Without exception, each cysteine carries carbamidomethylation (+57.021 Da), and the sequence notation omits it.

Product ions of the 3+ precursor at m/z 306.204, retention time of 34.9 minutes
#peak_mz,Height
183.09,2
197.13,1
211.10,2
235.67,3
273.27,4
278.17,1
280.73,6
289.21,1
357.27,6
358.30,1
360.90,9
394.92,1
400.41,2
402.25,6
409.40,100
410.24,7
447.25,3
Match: VPLHLPLK (0.98)
Mods: none
Formula: C45H77N11O9
Intensity explained: 82%
Backbone bonds with an ion: 4 of 7
Residues the ladder does not order: L3-H4, P6-K8
Fragment assignments:
mz,ion
235.67,y(4) 2+
280.73,b(5) 2+
357.27,y(3)
358.30,y(3) isotope
360.90,y(6) 2+
409.40,y(7) 2+
447.25,b(4)

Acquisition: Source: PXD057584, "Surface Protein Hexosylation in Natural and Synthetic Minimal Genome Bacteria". Species in the dataset: Mycoplasmoides genitalium G37 and Mycoplasma mycoides subsp. capri str. GM12. Experimental condition: strain: JCVI-Syn3A; material: membrane-enriched cell fraction; genotype: synthetic minimal genome; medium: SP4 medium with 3 mg/mL maltose; time: stationary phase; extract: trypsin/Lys-C digest, C18 cleanup. The protein sample was treated with trypsin for digestion. Instrument: LTQ Orbitrap Velos Pro. Low-resolution MS/MS; allow 0.5 m/z on fragment masses.